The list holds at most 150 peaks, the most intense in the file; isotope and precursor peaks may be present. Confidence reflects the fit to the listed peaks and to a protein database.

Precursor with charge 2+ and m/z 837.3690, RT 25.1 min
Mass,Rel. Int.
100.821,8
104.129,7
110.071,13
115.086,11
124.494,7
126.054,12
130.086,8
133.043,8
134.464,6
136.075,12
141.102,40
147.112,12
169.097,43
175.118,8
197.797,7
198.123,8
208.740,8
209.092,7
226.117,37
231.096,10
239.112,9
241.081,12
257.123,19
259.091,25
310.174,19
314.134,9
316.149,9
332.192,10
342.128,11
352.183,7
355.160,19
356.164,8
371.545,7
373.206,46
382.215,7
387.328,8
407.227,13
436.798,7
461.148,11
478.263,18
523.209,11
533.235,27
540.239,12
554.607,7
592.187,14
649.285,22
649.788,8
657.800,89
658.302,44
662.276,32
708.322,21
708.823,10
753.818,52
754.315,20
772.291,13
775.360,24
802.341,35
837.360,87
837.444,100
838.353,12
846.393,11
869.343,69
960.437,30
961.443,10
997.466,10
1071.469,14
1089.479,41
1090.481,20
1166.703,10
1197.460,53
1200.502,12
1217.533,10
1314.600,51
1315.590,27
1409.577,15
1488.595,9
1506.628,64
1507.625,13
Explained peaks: y1 +K at 147.112, y3 +PE at 373.206, y4 +C(cam) at 533.235, y5 +E at 662.276, y6 +I at 775.360, y7 +A at 846.393, y8 +N at 960.437, y9 +E at 1089.479, y10 +Q at 1217.533, y11 +P at 1314.600, y11 2+ at 657.800, y12 2+ +T at 708.322, b2 +EE at 259.091, y1-NH3 at 130.086, y9-H2O at 1071.469, y10-NH3 at 1200.502, y11-NH3 2+ at 649.285, b2-H2O at 241.081, b3-H2O at 342.128, a2 at 231.096, p 2+ at 837.360, PQE internal at 355.160, PQENA internal at 540.239, Imm-C(cam) at 133.043, PQE internal isotope at 356.164, y11-NH3 2+ isotope at 649.788, y11 2+ isotope at 658.302, y12 2+ isotope at 708.823, y8 isotope at 961.443, y9 isotope at 1090.481
Best match: EETPQENAIEC(cam)PEK [secure, 99%]
Modified residues: carbamidomethylation on C11; Precursor mass error: -0.9 ppm; Intensity explained: 44%; Bonds covered: 11 of 13; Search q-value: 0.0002; Neutral mass: 1672.723 Da; Residues the ladder does not order: P12-E13

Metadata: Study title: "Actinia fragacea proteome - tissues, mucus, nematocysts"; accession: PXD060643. Biological source: Actinia fragacea. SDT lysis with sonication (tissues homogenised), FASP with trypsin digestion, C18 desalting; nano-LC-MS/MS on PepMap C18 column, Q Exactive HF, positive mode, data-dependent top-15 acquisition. Sample details: extract: SDT buffer protein extract, trypsin digest. The peptides result from digestion with trypsin. The mass spectrometer was Q Exactive HF.